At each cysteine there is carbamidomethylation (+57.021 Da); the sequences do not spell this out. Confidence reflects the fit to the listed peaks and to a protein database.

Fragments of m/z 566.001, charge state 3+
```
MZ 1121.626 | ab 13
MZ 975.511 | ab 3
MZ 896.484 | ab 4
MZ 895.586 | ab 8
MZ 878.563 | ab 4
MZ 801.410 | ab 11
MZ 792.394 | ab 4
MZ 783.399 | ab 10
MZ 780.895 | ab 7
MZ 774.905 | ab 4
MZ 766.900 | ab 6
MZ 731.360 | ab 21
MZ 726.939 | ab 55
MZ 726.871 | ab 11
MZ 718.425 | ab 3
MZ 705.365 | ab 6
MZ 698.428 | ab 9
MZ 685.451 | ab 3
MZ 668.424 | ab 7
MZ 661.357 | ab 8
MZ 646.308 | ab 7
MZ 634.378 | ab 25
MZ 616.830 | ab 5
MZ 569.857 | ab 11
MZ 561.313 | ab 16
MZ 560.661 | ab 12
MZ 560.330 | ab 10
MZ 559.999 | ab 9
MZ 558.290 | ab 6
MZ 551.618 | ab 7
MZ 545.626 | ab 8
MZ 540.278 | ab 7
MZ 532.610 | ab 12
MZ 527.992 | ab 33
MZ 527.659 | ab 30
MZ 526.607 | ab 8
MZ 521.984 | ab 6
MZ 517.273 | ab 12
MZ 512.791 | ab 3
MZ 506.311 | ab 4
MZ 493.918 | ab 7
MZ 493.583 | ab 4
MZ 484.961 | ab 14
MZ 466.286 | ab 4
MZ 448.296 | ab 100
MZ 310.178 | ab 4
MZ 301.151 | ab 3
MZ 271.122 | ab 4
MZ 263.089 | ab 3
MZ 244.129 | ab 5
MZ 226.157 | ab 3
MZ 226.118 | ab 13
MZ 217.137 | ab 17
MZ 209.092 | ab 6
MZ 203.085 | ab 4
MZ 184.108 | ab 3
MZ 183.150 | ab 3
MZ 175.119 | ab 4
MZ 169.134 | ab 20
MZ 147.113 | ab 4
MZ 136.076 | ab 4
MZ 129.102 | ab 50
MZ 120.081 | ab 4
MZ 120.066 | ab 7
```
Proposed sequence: DKGKEKDPLAALRVR
ID confidence: 0.99
Other possibilities: n/a
Modified residues: none
Formula: C73H130N24O22
Calculated mass: 1694.9792 Da
Share of listed intensity explained: 54%
Cleavages seen: 8 of 14
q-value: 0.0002
Observed mass: 1694.981 Da
Residues whose order the peaks leave open: K6-D7, P8-L9, A10-V14
Ion assignments: 175.119 is y1, 226.118 is b2-H2O, 244.129 is b2, 301.151 is b3, 448.296 is y8(2+), 484.961 is y13(3+), 527.659 is y14(3+), 527.992 is y14(3+) M+1, 540.278 is b5-H2O, 558.290 is b5, 559.999 is prec-H2O(3+), 560.330 is prec-NH3(3+), 560.661 is prec-NH3(3+) M+1, 569.857 is y10(2+), 634.378 is y11(2+), 668.424 is y6-NH3, 685.451 is y6, 698.428 is y12(2+), 718.425 is y13-NH3(2+), 726.939 is y13(2+), 783.399 is b7-H2O, 801.410 is b7, 878.563 is y8-NH3, 895.586 is y8

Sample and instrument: Digestion enzyme: Asp-N. The fragmentation method was HCD, and the measurements were made on Orbitrap Exploris 480.